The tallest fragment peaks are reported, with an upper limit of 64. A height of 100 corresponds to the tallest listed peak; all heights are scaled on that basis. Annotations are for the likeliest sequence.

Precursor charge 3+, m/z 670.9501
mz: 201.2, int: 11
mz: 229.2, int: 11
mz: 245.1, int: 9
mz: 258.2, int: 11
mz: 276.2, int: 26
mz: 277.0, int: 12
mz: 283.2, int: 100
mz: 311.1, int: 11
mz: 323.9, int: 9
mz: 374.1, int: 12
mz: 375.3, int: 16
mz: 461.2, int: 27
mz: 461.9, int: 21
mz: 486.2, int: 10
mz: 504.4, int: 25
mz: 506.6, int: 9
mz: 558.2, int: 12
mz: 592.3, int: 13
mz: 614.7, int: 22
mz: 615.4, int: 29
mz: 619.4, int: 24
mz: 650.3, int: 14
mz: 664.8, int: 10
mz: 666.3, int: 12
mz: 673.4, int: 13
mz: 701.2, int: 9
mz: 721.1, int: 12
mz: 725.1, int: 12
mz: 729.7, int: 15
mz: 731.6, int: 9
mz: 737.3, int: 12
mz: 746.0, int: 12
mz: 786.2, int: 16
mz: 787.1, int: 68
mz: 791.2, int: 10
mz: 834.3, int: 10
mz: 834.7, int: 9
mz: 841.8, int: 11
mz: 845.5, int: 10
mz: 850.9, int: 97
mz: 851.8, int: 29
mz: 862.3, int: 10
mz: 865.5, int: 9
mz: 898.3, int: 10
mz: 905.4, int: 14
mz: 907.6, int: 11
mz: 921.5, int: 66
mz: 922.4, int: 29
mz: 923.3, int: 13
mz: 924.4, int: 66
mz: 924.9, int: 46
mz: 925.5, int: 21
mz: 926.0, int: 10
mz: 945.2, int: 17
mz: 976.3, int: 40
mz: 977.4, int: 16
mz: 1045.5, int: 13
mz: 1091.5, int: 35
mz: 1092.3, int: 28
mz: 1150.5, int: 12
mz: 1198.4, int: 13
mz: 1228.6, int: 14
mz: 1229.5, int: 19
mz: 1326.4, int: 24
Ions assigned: {"y2": 276.2, "y3": 375.3, "y4": 504.4, "y5": 619.4, "y8": 976.3, "y9": 1091.5, "y10": 1228.6, "y10^2": 614.7, "y13^2": 786.2, "y14^2": 850.9, "y15^2": 924.4, "b2": 311.1, "y2-H2O": 258.2, "b5-H2O": 666.3, "a2": 283.2, "y4-H2O or y12^3": 486.2, "y8 iso1": 977.4}
Sequence: YFEDEVHN(deam)GNWDEVEK
Assignment confidence: 0.95
Close rivals: none close
Formula: C89H119N21O33 | Theoretical neutral mass: 2009.8279 Da | Intensity explained: 40% | Backbone bonds with an ion: 10 of 15 | Observed mass: 2009.828 Da | Order not fixed by the main ion series: D4-V6, G9-W11, E15-K16

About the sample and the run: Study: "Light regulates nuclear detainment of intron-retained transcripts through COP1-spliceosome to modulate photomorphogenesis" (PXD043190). This one is from Arabidopsis thaliana. The sample: genotype: DCS5 overexpression (YFP tag); treatment: immunoprecipitation bait DCS5 (YFP tag). The proteins underwent trypsin digestion. MS/MS on Orbitrap Fusion, fragmentation by HCD. Fragment masses are of low resolution, good to about 0.5 m/z.